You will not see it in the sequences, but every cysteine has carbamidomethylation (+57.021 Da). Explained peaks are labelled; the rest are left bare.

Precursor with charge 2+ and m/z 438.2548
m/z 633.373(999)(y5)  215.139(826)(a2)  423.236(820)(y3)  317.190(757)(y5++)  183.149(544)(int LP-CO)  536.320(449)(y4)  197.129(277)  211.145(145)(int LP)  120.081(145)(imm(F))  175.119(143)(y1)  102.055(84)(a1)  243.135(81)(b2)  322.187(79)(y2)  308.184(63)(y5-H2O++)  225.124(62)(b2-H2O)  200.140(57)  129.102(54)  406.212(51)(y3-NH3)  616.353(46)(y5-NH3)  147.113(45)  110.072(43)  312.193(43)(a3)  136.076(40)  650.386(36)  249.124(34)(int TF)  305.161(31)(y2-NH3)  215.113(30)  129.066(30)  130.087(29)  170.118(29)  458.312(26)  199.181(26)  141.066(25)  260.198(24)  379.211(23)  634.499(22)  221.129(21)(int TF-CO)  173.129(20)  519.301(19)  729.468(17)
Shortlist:
1. ELPITFR [confident, 99%]
Mods: none | Elemental formula: C41H66N10O11 | Matched intensity: 86% | Bonds covered: 5 of 6 | Measured neutral mass: 874.495 Da | Residues whose order the peaks leave open: E1-L2

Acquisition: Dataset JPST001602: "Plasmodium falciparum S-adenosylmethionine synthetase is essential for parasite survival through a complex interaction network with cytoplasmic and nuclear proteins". Protease: trypsin. Fragmentation | HCD.